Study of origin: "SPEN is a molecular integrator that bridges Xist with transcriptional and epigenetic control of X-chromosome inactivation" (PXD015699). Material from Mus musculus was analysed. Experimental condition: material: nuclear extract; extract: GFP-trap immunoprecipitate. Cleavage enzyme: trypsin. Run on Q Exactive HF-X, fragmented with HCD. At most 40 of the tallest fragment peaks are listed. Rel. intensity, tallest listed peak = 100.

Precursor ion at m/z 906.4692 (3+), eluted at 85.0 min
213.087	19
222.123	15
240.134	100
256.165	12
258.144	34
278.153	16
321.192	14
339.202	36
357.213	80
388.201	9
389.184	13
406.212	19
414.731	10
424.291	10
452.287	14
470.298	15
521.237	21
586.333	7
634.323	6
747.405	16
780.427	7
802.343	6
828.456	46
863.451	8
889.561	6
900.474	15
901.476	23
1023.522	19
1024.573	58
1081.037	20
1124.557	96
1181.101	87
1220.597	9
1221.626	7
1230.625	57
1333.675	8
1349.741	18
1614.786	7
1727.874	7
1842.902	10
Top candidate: EKVISDEDLELLLDRSDLIDQMK (99%)
PTMs: none; Elemental formula: C116H197N29O43S; Calculated monoisotopic mass: 2716.3841 Da; Mass error: +0.6 ppm; Explained intensity: 73%; Bonds covered: 14 of 22; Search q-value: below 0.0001; Precursor neutral mass: 2716.386 Da
Peak assignments: y2 278.15 | y3 406.21 | y4 521.24 | y5 634.32 | y6 747.41 | y10 1220.60 | y11 1333.68 | y13^2 780.43 | y17^2 1023.52 | y18^2 1081.04 | y19^2 1124.56 | y20^2 1181.10 | y21^2 1230.63 | y22^3 863.45 | b2 258.14 | b3 357.21 | b4 470.30 | y3-H2O 388.20 | y3-NH3 389.18 | y21-H2O^2 1221.63 | b2-H2O 240.13 | b3-H2O 339.20 | b4-H2O 452.29 | prec-H2O^3 900.47